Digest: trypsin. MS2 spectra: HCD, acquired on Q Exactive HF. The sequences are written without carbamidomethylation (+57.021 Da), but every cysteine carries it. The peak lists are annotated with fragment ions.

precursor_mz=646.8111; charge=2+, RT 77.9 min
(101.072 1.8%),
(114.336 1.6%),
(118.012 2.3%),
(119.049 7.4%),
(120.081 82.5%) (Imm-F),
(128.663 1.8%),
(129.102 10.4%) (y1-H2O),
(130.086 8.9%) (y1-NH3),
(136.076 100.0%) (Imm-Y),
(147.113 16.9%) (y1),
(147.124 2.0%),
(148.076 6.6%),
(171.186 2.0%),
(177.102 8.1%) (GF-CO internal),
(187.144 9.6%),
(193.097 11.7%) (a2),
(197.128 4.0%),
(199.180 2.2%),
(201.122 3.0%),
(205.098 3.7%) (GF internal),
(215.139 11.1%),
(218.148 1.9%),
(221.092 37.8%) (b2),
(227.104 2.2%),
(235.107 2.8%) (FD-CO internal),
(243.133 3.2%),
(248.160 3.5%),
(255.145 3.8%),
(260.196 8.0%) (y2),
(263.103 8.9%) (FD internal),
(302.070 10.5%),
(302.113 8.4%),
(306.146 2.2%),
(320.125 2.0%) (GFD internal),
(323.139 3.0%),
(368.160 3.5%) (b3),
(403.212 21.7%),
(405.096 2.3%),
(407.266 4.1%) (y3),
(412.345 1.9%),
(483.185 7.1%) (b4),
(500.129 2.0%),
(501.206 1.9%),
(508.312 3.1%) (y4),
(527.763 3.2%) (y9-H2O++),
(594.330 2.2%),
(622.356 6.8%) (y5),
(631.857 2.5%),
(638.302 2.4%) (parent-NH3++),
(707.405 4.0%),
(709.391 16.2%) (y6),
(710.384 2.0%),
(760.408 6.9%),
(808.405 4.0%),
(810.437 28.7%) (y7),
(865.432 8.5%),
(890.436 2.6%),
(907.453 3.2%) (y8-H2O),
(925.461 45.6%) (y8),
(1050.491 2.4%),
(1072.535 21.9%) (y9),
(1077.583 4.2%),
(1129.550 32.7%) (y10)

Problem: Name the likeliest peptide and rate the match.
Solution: {"YGFDTSNTFIK": "very high"}

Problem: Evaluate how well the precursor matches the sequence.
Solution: By calculation the m/z is 646.8115, which means an error of -0.6 ppm.